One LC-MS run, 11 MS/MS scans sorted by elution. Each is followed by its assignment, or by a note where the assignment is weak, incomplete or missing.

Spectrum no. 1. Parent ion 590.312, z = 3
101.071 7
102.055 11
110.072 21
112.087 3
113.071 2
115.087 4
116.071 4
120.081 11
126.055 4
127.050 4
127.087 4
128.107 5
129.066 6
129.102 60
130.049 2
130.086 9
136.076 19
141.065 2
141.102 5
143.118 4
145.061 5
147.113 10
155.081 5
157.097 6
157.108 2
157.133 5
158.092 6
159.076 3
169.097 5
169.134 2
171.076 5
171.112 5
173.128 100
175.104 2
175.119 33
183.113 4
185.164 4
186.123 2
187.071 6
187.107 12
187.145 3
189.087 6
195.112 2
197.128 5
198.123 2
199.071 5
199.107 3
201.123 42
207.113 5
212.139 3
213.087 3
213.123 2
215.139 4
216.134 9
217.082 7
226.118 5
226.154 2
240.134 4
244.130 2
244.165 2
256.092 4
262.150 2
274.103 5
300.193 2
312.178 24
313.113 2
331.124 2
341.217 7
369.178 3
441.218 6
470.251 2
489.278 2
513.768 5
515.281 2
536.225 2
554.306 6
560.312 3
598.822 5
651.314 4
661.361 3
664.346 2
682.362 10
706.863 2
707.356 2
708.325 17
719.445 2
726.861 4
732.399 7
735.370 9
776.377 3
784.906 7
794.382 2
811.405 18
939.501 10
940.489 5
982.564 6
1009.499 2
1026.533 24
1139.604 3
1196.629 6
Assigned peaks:
mz,ion
173.128,a2
129.102,internal-VG-CO
201.123,b2
175.119,y1
312.178,y2
1026.533,y8
110.072,immonium H
811.405,y6
102.055,immonium E
682.362,y5
939.501,y7
216.134,internal-SK
735.370,y13(2+)
217.082,internal-SE
101.071,immonium Q
784.906,y14(2+)
158.092,y1-NH3
189.087,internal-SE-CO
554.306,y4
187.071,internal-EG
441.218,y3
157.097,internal-VG
1196.629,y10
513.768,y8(2+)
274.103,internal-GSE
226.118,internal-VGS-H2O
171.112,internal-GL
598.822,y10(2+)
199.071,internal-SE-H2O
145.061,internal-GS
143.118,internal-GL-CO
127.050,internal-GS-H2O
726.861,y13-NH3(2+)
183.113,b2-H2O
256.092,internal-GSE-H2O
1139.604,y9
159.076,internal-EG-CO
112.087,immonium R-NH3
706.863,y12(2+)
331.124,internal-GSEG
794.382,y6-NH3
244.130,internal-VGS
1009.499,y8-NH3
470.251,y7(2+)
198.123,internal-SK-H2O
157.108,y1-H2O
664.346,y5-H2O
300.193,b3
Leading candidate: SLVGSEGLSKEQLEHR (very high, 99%)
Chemical formula: C74H125N23O27; Matched intensity: 69%

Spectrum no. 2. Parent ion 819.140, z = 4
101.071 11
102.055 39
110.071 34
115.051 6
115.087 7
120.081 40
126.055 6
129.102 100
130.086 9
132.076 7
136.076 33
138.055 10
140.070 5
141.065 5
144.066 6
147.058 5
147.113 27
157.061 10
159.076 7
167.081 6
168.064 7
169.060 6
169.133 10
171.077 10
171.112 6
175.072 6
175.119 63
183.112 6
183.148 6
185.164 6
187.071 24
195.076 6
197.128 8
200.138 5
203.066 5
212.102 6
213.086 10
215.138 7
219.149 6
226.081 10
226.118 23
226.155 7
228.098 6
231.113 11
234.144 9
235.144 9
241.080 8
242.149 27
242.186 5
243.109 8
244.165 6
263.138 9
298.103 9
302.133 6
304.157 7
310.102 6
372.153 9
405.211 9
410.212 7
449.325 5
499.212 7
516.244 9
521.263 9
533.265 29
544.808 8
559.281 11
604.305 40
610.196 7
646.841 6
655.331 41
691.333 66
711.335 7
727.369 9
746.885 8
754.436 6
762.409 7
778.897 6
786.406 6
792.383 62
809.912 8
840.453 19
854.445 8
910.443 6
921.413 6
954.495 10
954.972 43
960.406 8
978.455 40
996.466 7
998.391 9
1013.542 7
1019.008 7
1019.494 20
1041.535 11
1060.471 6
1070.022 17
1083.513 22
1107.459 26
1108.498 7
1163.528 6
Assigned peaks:
mz,ion
691.333,y6
175.119,y1
792.383,y7
954.972,b18(2+)
604.305,y5
978.455,y9
102.055,immonium E
533.265,y4
1083.513,b20(2+)
840.453,b8
101.071,immonium Q
559.281,b5
1041.535,b10
954.495,b9
727.369,b7
405.211,y3
521.263,b10(2+)
516.244,y4-NH3
304.157,y2
1019.008,b19(2+)
921.413,y8
175.072,a2
203.066,b2
Leading candidate: SDSIRPALNSPVERPSSDQEEGETSAQTER selected as M+1 (high, 90%)
Chemical formula: C131H214N42O56; Matched intensity: 38%

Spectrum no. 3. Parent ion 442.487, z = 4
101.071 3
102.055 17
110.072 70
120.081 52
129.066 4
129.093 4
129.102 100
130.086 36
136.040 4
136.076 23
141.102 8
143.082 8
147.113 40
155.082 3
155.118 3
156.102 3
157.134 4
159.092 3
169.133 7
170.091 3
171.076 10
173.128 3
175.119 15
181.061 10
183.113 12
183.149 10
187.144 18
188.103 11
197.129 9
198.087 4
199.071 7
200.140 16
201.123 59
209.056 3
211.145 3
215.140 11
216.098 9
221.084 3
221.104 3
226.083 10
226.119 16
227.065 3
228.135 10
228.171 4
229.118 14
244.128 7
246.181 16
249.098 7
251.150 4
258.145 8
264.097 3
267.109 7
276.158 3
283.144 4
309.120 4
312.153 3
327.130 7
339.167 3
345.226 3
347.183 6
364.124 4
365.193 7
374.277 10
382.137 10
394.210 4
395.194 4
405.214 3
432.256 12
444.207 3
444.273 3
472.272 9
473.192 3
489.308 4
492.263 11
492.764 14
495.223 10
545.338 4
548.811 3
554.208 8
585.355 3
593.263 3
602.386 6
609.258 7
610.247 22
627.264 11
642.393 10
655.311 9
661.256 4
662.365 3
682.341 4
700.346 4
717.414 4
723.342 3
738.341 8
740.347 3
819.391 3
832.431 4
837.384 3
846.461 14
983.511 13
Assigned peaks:
mz,ion
129.102,y1-H2O
110.072,immonium H
201.123,a2
147.113,y1
130.086,y1-NH3
102.055,immonium E
246.181,y2
229.118,b2
846.461,y7
983.511,y8
492.263,y8(2+)
374.277,y3
382.137,internal-HED
495.223,internal-IHED
472.272,y4-NH3
365.193,internal-NIH
602.386,y5
364.124,internal-HED-H2O
717.414,y6
228.171,y2-H2O
489.308,y4
662.365,y11(2+)
585.355,y5-NH3
444.207,b4
548.811,y9(2+)
Leading candidate: VENTLNIHEDLDKVK (very high, 99%)
Chemical formula: C76H127N21O27; Matched intensity: 46%

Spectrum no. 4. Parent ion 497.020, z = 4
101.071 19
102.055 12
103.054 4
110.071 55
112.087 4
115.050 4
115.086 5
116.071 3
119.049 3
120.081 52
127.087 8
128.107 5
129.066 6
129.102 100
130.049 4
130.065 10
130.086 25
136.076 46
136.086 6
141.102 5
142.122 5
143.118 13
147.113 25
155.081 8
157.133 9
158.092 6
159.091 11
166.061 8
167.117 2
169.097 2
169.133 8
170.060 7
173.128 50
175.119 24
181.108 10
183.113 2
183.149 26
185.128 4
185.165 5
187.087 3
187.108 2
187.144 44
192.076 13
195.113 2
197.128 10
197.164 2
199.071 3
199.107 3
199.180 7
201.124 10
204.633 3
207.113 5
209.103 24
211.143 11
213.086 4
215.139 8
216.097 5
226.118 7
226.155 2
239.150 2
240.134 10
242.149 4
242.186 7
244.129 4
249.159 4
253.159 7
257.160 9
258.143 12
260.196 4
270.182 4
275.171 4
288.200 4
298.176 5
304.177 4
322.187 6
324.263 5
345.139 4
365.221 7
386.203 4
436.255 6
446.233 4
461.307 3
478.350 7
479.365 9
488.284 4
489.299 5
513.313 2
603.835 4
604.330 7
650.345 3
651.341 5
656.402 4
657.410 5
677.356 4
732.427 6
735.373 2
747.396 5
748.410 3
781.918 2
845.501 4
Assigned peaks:
mz,ion
129.102,y1-H2O
110.071,immonium H
136.076,immonium Y
187.144,a2
147.113,y1
130.086,y1-NH3
101.071,immonium Q
258.143,y2-NH3
102.055,immonium E
197.128,b2-H2O
257.160,y2-H2O
215.139,b2
604.330,y5
732.427,y6
322.187,internal-LAH
489.299,y4
298.176,internal-PIS
275.171,y2
345.139,internal-SQE
845.501,y7
781.918,y13(2+)
Leading candidate: TLAHPISQEYLKDTLQK (high, 90%)
Chemical formula: C89H145N23O28; Matched intensity: 42%

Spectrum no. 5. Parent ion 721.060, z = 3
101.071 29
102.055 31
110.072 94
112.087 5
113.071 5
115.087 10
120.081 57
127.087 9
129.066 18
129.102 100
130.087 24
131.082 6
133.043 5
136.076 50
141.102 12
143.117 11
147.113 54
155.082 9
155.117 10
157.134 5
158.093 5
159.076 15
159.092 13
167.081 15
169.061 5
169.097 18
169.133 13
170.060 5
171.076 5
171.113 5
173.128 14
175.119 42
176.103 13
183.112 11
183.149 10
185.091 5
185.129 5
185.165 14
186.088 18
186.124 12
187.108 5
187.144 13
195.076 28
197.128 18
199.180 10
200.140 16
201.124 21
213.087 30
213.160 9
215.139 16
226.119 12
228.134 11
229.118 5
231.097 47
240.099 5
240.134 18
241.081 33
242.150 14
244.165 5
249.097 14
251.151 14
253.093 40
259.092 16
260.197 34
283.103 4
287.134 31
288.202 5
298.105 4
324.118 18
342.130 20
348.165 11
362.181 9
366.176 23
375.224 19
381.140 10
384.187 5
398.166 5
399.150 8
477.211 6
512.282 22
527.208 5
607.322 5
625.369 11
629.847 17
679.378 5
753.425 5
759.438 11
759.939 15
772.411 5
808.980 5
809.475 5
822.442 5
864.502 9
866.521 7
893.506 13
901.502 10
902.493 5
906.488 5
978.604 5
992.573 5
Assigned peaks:
mz,ion
129.102,y1-H2O
110.072,immonium H
147.113,y1
231.097,a2
260.197,y2
241.081,b2-H2O
102.055,a1
287.134,internal-TGQ
101.071,immonium Q
130.087,y1-NH3
366.176,internal-LHD
512.282,y4
342.130,b3-H2O
375.224,y3
259.092,b2
759.939,y13(2+) iso1
625.369,y5
759.438,y13(2+)
864.502,y15-NH3(2+)
399.150,b4-H2O
527.208,b5-H2O
809.475,y14(2+) iso1
753.425,y6
808.980,y14(2+)
112.087,immonium R-NH3
Leading candidate: EETGQVLERGPVLQLHDLK (very high, 99%)
Chemical formula: C94H157N27O31; Matched intensity: 42%

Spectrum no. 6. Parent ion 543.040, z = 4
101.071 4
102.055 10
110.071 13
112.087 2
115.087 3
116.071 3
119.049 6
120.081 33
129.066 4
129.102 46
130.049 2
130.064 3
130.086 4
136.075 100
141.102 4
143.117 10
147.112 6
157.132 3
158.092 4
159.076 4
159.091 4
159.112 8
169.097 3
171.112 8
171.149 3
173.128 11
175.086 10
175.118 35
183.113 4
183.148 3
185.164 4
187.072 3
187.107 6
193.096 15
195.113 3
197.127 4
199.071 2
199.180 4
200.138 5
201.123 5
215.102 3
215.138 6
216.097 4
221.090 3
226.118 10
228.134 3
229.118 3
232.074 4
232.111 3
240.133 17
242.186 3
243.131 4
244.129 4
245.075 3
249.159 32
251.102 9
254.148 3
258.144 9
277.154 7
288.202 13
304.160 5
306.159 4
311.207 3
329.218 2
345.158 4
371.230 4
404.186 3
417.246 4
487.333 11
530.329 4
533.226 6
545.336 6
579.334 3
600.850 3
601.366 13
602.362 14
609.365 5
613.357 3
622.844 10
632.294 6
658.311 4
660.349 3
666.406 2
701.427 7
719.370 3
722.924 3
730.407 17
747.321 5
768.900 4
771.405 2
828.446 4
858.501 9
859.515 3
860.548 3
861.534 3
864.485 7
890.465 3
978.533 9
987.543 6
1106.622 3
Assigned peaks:
mz,ion
136.075,immonium Y
175.118,y1
249.159,a2
240.133,internal-LGS-H2O
602.362,y5
487.333,y4
226.118,internal-GSV-H2O
102.055,immonium E
978.533,y8
258.144,internal-LGS
701.427,y6
277.154,b2
864.485,y7
200.138,y3-NH3(2+)
158.092,y1-NH3
768.900,y13(2+)
371.230,internal-ILGS
244.129,internal-GSV
719.370,y12(2+)
1106.622,y9
890.465,y16(2+)
112.087,immonium R-NH3
Leading candidate: YILGSVVDSEKNYVDALKR (high, 90%)
Chemical formula: C97H157N25O31; Matched intensity: 40%

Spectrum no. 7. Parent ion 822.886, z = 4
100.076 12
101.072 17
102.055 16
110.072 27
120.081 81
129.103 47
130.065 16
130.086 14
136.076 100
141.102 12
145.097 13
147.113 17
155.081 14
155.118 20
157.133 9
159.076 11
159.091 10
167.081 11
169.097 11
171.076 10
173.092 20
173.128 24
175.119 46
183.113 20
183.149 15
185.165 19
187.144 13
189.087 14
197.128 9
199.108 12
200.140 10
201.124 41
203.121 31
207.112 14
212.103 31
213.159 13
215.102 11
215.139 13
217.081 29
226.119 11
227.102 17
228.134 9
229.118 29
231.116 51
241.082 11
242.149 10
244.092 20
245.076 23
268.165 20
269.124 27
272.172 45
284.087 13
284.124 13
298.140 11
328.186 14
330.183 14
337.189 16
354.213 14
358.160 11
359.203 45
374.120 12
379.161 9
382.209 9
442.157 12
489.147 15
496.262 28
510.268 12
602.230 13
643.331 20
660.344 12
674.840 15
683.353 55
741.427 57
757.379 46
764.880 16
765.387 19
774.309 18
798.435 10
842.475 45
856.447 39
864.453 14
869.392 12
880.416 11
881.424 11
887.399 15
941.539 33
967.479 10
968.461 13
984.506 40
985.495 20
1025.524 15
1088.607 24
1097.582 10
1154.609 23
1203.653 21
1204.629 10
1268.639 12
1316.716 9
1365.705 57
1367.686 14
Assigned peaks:
mz,ion
136.076,immonium Y
120.081,immonium F
1365.705,y12
683.353,y12(2+)
757.379,y6
175.119,y1
359.203,y3
272.172,y2
201.124,internal-SL
984.506,y8
856.447,y7
212.103,internal-PN
229.118,internal-LD
217.081,internal-SE
496.262,y4
110.072,immonium H
269.124,internal-PNG
173.128,internal-SL-CO
245.076,internal-DE
1154.609,y10
183.113,internal-SL-H2O
643.331,y5
244.092,internal-GDA
173.092,b2
268.165,b3-H2O
765.387,y13(2+) iso1
185.165,internal-LV-CO
774.309,b7
101.072,immonium Q
102.055,immonium E
764.880,y13(2+)
489.147,internal-DEED
887.399,b8
674.840,y12-NH3(2+)
328.186,internal-DLV
155.081,b2-H2O
189.087,internal-SE-CO
968.461,b9-H2O
213.159,internal-LV
145.097,a2
215.139,internal-TL
187.144,internal-TL-CO
869.392,b8-H2O
510.268,internal-PNGLQ
374.120,internal-DEE
1268.639,y11
215.102,internal-VD
358.160,internal-LDE
200.140,internal-QV-CO
242.149,internal-LQ
967.479,y8-NH3
1097.582,y9
382.209,internal-PNGL
197.128,internal-TL-H2O
228.134,internal-QV
Leading candidate: ATLDEEDLVDSLSEGDAYPNGLQVNFHSPR (very high, 99%)
Chemical formula: C141H214N38O53; Matched intensity: 63%

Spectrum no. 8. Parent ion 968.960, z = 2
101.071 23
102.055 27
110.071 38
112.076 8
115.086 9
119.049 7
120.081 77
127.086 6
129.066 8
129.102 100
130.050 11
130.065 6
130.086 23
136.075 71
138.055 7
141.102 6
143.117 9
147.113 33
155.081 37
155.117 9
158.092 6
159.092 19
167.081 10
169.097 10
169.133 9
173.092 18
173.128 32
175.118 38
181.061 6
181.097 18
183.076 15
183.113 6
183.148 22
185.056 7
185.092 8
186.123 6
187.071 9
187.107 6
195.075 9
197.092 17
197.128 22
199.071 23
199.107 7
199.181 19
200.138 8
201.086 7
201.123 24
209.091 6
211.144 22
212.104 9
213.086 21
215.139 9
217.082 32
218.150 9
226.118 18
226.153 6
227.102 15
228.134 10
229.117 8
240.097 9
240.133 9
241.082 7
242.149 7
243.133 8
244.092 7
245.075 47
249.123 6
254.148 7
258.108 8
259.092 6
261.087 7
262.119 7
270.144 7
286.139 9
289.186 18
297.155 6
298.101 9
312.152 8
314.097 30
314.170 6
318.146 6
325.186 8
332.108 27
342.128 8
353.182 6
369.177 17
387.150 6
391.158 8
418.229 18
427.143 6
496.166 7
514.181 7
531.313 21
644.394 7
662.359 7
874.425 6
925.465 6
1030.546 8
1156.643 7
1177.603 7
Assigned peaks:
mz,ion
129.102,y1-H2O
120.081,immonium F
147.113,y1
314.097,internal-DES-H2O
332.108,internal-DES
102.055,a1
201.123,y2-NH3
101.071,immonium Q
130.086,y1-NH3
531.313,y5
173.092,a2
289.186,y3
418.229,y4
183.076,b2-H2O
298.101,b3-H2O
218.150,y2
1030.546,y9
200.138,y2-H2O
644.394,y6
201.086,b2
1177.603,y10
514.181,b5-H2O
387.150,internal-EEQ
314.170,internal-LEA
427.143,b4-H2O
Leading candidate: EADESLN[+0.9840]FEEQILEAAK (low, 50%); else EADESLNFEEQILEAAK selected as M+1 (low, 45%)
The extra dalton could be deamidation or an isotope peak.

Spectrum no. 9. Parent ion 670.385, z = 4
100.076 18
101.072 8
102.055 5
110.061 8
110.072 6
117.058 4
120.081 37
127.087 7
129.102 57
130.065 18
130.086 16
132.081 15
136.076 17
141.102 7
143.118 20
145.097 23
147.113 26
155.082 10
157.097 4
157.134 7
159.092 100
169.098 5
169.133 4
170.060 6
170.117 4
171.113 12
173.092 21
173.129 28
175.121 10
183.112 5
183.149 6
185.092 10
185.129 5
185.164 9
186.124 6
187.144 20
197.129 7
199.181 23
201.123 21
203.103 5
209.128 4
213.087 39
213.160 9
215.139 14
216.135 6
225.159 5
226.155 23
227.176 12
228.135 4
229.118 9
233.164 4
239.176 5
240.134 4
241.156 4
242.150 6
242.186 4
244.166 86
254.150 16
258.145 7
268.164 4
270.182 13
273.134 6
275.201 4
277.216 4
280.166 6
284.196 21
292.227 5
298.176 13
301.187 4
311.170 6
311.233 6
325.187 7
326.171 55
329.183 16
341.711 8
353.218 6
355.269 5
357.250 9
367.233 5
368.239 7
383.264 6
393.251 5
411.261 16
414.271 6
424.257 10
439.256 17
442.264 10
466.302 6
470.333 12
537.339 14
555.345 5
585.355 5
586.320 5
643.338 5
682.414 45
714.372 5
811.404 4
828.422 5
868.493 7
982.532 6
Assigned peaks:
mz,ion
159.092,immonium W
244.166,y2
129.102,y1-H2O
326.171,internal-PDL
682.414,y6
147.113,y1
145.097,a2
226.155,y2-H2O
284.196,internal-GIL
173.092,b2
439.256,internal-PDLL
130.086,y1-NH3
329.183,b4
254.150,b3-H2O
537.339,b6-H2O
270.182,internal-VGI
470.333,y4
155.082,b2-H2O
424.257,b5-H2O
442.264,b5
357.250,y3
101.072,immonium Q
341.711,y6(2+)
868.493,y7
258.145,internal-TVG
383.264,internal-VGIL
982.532,y8
414.271,a5
311.170,b4-H2O
555.345,b6
102.055,immonium E
585.355,y5
301.187,a4
240.134,internal-TVG-H2O
Leading candidate: ATVGILITTIASKGELQNWPDLLPK (very high, 99%)
Chemical formula: C123H204N30O36; Matched intensity: 53%

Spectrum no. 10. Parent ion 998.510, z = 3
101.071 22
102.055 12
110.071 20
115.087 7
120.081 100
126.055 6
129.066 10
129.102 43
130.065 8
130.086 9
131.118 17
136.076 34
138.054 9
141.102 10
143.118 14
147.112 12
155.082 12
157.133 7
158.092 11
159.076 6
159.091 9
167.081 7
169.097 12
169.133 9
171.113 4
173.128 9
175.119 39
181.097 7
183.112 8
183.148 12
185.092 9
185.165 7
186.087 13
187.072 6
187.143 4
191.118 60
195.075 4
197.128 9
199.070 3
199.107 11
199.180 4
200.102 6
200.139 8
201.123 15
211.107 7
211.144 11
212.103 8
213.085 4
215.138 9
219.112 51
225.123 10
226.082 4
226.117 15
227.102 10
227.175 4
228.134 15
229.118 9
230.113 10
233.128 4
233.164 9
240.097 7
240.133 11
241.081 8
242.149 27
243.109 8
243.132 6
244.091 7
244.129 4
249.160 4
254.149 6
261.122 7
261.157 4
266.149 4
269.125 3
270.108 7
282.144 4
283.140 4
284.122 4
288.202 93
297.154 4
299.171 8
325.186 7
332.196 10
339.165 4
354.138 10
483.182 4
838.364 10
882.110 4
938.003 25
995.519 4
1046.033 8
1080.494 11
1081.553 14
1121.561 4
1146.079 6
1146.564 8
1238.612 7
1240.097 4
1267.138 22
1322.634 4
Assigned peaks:
mz,ion
120.081,immonium F
288.202,y2
191.118,a2
219.112,b2
175.119,y1
938.003,y16(2+)
1267.138,y23(2+)
101.071,immonium Q
1081.553,y19(2+)
102.055,immonium E
1080.494,y9
158.092,y1-NH3
332.196,b3
838.364,y7
243.109,internal-QGG
1046.033,y18(2+)
299.171,internal-LQG
1238.612,y22(2+)
1146.079,y20(2+)
1322.634,y24-NH3(2+)
995.519,y17(2+)
Leading candidate: AFLQGGQEATDIALLLRDLETSC[+57.0215]SDIR selected as M+1 (high, 90%)
Chemical formula: C127H210N36O45S; Matched intensity: 43%

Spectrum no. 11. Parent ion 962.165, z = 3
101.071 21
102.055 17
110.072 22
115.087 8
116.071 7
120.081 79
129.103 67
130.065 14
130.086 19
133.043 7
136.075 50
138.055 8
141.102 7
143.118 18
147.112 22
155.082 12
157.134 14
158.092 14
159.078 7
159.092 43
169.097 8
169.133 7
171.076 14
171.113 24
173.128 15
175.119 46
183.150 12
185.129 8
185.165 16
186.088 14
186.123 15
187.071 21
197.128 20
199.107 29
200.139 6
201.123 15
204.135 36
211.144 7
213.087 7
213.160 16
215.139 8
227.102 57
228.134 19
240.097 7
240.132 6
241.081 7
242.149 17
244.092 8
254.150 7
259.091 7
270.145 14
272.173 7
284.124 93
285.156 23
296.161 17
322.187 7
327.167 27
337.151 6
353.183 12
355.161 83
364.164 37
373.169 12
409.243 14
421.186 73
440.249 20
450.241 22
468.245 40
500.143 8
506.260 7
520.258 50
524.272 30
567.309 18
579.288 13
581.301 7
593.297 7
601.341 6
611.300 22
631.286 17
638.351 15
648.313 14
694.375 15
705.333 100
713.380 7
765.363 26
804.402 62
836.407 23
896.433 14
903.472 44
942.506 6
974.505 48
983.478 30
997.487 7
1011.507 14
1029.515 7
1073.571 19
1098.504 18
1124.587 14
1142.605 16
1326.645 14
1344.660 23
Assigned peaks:
mz,ion
705.333,y7
284.124,internal-PEG
355.161,internal-PEGA
120.081,immonium F
421.186,y4
129.103,y1-H2O
804.402,y8
520.258,y5
974.505,y10
903.472,y9
468.245,internal-PEGAL
364.164,y3
204.135,y2
524.272,internal-PPTLN[+0.9840]
1344.660,b13
285.156,internal-VGQ
147.112,y1
611.300,b6
101.071,immonium Q
1073.571,y11
130.086,y1-NH3
567.309,internal-PEGALV
102.055,immonium E
296.161,internal-PPT
631.286,y6-NH3
242.149,internal-GAL
186.123,y2-H2O
409.243,internal-PPTL
1326.645,b13-H2O
648.313,y6
896.433,b9
133.043,immonium C(cam)
713.380,y15-H2O(2+)
997.487,b10
593.297,b6-H2O
Leading candidate: SDPPTLN[+0.9840]GITFSIPEGALVAVVGQVGC[+57.0215]GK (very high, 99%)
Chemical formula: C127H206N32O42S; Matched intensity: 54%

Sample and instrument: Organism: Homo sapiens. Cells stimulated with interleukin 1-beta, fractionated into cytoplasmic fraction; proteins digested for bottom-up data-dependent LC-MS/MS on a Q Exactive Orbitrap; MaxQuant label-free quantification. Sample details: strain: HUVEC (primary human umbilical vein endothelial cells); material: endothelial cells; treatment: interleukin 1-beta; extract: cytoplasmic fraction; method: Q Exactive, data-dependent acquisition, label-free. Protein digestion was performed with trypsin. Ion dissociation was performed by HCD.